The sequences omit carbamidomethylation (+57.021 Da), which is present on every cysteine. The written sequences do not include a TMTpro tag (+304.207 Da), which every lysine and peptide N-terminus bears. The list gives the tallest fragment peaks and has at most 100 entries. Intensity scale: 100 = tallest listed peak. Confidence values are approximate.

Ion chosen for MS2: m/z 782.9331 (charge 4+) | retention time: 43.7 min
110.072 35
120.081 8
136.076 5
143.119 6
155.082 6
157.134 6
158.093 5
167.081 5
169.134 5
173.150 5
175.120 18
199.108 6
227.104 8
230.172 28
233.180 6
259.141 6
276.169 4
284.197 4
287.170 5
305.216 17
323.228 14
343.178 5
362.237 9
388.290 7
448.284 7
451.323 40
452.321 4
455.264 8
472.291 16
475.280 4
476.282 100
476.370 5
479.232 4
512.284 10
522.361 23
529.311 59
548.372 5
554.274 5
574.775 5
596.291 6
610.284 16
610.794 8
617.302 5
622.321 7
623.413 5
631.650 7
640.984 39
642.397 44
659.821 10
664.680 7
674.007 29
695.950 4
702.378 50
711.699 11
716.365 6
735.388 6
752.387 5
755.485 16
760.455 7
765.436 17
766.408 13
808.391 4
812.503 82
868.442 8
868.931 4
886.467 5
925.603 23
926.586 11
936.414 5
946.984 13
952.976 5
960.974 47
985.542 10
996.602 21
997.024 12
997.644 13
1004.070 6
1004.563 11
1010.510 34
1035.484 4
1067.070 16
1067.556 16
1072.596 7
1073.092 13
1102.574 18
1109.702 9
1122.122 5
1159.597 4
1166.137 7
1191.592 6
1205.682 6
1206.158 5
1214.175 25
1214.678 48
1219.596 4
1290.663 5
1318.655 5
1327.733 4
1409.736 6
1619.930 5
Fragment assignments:
175.120 → y1
276.169 → y2
472.291 → y4
529.311 → y5
642.397 → y6
755.485 → y7
812.503 → y8
925.603 → y9
1109.702 → y11
1004.070 → y20²⁺
1072.596 → y21²⁺
1122.122 → y22²⁺
1214.175 → y24²⁺
362.237 → b1
476.282 → b2
702.378 → b4
886.467 → b6
985.542 → b7
868.442 → b13²⁺
617.302 → b15³⁺
960.974 → b16²⁺
640.984 → b16³⁺
1010.510 → b17²⁺
674.007 → b17³⁺
711.699 → b18³⁺
1102.574 → b19²⁺
735.388 → b19³⁺
158.093 → y1-NH3
259.141 → y2-NH3
455.264 → y4-NH3
512.284 → y5-NH3
448.284 → a2
155.082 → internal GP
199.108 → internal PE-CO
227.104 → internal PE
284.197 → internal AVL
110.072 → imm H
305.216 → intact tag
1004.563 → y20²⁺ isotope
1073.092 → y21²⁺ isotope
1214.678 → y24²⁺ isotope
Potential peptides:
1) GNPEPSVHCARPEGGAVLALGLLGPVTR (0.99)
Elemental formula: C130[13C]7H227N39[15N]2O40S
Monoisotopic mass: 3127.6885 Da
Protein: Intercellular adhesion molecule 5 (Icam5, Q60625)
Precursor neutral mass: 3127.703 Da

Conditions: Biological source: Mus musculus. The sample: material: medial prefrontal cortex. The peptides come from proteins digested with trypsin. The measurements were made on Orbitrap Fusion Lumos.